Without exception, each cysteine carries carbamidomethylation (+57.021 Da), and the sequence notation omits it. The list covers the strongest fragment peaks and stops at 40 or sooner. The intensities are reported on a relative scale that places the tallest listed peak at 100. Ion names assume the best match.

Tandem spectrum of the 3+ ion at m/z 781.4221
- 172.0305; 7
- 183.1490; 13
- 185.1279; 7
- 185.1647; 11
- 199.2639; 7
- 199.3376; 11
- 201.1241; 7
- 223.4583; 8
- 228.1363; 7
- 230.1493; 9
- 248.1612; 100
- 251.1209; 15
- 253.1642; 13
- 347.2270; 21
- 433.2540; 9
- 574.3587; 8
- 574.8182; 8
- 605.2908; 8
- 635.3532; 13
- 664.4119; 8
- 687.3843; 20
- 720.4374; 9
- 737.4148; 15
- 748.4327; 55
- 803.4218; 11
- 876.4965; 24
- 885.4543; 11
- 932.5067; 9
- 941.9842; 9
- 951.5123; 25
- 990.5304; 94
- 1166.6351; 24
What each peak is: {"248.1612": "y2+", "347.2270": "y3+", "574.3587": "y5+", "737.4148": "y6+", "951.5123": "y8+", "1166.6351": "y10+", "433.2540": "b3+", "635.3532": "b5+", "748.4327": "b6+", "876.4965": "b7+", "990.5304": "b8+", "803.4218": "b13++", "941.9842": "b15++", "230.1493": "y2-H2O+", "574.8182": "y10-H2O++", "253.1642": "b2-NH3+", "720.4374": "a6+", "201.1241": "VT internal"}
Best match: IRYTTIQNWSKDVYNLVTK
P(correct): 99%
Modified residues: none | Share of listed intensity explained: 76% | From protein: FeS cluster assembly protein SufB (sufB, A0A060HPK8) | Protein positions: 257-275 | Taxon: Nitrososphaera viennensis | Order not shown by the fragments: I1-Y3, S10-K11, D12-V13, T18-K19

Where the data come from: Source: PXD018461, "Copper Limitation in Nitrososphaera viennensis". Biological source: Nitrososphaera viennensis EN76. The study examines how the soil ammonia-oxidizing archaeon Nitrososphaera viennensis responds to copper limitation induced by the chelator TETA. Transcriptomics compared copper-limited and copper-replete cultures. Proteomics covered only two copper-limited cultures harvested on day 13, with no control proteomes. Experimental condition: strain: EN76; material: cells; treatment: copper limitation (TETA chelator); time: 13 days; extract: TRIzol protein extract. Protein cleavage by trypsin. Acquisition was done on Q Exactive Plus. Fragments with a clear isotope pattern were recalculated as singly charged ions.